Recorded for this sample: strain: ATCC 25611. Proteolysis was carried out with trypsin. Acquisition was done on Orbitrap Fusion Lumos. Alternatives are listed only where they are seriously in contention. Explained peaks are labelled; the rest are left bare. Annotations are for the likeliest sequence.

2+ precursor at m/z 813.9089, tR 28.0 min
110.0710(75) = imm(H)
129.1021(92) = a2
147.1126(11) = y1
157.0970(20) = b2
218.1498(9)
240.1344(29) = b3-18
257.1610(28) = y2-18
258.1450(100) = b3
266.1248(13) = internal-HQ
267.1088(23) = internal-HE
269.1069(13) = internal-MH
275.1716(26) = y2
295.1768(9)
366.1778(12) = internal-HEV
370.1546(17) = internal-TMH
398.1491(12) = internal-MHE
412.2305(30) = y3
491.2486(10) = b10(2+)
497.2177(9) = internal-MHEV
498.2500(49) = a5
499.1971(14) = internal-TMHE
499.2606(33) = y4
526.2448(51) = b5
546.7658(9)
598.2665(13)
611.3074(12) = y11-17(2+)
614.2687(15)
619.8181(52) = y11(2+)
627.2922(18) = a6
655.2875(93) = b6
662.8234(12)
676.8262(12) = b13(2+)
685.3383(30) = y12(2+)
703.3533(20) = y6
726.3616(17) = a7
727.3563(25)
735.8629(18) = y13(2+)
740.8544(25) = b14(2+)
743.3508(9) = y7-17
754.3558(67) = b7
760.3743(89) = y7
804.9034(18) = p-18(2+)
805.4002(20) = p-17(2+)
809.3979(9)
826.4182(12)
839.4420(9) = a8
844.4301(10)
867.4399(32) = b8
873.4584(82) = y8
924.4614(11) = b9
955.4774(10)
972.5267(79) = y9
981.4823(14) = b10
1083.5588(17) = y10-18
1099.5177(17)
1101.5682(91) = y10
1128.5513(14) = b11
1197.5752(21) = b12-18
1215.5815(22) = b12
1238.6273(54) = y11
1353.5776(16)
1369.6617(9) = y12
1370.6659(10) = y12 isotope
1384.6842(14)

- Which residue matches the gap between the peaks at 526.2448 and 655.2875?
  gap=129.0427; residue=glutamate (E); residue mass=129.0426

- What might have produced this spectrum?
  GVTMHEVIGGFSHQK
Probability: 0.99